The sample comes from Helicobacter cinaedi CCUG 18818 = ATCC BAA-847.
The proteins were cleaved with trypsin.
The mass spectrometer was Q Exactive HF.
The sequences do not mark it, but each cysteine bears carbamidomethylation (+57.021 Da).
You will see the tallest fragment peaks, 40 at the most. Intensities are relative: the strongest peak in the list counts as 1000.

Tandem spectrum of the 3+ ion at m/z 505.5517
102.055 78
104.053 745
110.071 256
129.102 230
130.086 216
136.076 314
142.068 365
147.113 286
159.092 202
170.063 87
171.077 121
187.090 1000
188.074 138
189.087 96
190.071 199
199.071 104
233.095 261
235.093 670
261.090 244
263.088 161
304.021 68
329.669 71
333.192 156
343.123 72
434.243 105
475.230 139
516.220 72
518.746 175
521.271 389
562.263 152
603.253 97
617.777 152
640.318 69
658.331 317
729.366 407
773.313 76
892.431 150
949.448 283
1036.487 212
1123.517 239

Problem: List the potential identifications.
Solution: MMESSGYAHSTWK
Estimated confidence: 0.99

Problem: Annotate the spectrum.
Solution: 102.055 imm E, 104.053 imm M, 110.071 imm H, 129.102 y1-H2O, 130.086 y1-NH3, 136.076 imm Y, 147.113 y1, 159.092 imm W, 171.077 ST-H2O internal, 189.087 ST internal, 233.095 ME-CO internal, 235.093 a2, 261.090 ME internal, 263.088 b2, 329.669 y5(2+), 333.192 y2, 434.243 y3, 475.230 y8(2+), 518.746 y9(2+), 521.271 y4, 562.263 y10(2+), 617.777 y11-H2O(2+), 640.318 y5-H2O, 658.331 y5, 729.366 y6, 892.431 y7, 949.448 y8, 1036.487 y9, 1123.517 y10

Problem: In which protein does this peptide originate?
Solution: Molybdopterin oxidoreductase (HCCG_00966, A0ABN0BA10), residues 245 to 257; it is shared, with other genes numbering 1.

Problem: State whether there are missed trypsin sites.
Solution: None present.